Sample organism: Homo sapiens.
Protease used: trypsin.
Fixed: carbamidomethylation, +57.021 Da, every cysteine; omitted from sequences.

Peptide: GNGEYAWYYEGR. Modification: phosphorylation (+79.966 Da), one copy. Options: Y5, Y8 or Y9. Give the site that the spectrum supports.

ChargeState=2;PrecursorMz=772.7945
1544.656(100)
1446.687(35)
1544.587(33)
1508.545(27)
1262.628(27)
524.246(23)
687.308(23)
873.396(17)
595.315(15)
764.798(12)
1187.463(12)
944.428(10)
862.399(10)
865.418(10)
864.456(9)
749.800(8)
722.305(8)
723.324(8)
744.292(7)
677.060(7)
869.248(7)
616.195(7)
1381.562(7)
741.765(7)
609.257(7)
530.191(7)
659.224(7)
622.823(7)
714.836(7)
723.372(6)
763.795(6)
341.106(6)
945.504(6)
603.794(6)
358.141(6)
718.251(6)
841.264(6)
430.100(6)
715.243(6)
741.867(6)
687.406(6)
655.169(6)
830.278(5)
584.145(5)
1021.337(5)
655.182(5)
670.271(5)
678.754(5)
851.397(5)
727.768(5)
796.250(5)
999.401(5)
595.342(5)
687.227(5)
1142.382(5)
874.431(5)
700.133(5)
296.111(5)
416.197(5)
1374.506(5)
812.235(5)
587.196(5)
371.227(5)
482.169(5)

Site = Y5; peptide = GNGEY(ph)AWYYEGR. The ion evidence from y5 at 687.308, y6 at 873.396 and y7 at 944.428 matches a modified Y5 and not a modification on Y8. The modification must be on Y5, not on Y9, to fit y4 at 524.246, y5 at 687.308 and y6 at 873.396.

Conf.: 0.99
Fragment ions: y4 = 524.246 | y5 = 687.308 | y6 = 873.396 | y7 = 944.428 | y8 = 1187.463 | y11++ = 744.292 | b4 = 358.141 | b8 = 1021.337 | y5-NH3 = 670.271 | y10-NH3++ = 678.754 | b4-NH3 = 341.106 | b5-NH3 = 584.145 | b6-NH3 = 655.182 | b7-NH3 = 841.264 | prec-H2O++ = 763.795 | prec = 1544.587 | int(GEY(ph)) = 430.100